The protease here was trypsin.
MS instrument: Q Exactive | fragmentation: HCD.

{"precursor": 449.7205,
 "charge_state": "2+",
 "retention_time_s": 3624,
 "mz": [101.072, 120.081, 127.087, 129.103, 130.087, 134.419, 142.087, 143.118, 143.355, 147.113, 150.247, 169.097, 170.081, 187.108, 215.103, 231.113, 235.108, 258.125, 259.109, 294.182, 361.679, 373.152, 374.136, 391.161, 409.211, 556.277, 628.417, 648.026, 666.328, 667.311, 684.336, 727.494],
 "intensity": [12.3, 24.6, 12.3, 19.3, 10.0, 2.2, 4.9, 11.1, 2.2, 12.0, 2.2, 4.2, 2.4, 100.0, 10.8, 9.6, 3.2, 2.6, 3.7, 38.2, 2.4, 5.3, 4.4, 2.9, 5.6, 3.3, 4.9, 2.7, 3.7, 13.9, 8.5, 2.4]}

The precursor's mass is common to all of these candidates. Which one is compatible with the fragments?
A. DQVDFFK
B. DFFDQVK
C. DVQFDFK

Best fit: C
The matched b and y ions number 3 for A, 1 for B and 6 for C.

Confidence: firm
Peak identities: 101.072 [immonium Q], 120.081 [immonium F], 129.103 [y1-H2O], 130.087 [y1-NH3], 147.113 [y1], 187.108 [a2], 215.103 [b2], 294.182 [y2], 391.161 [QFD internal], 409.211 [y3], 556.277 [y4], 666.328 [y5-H2O], 667.311 [y5-NH3], 684.336 [y5]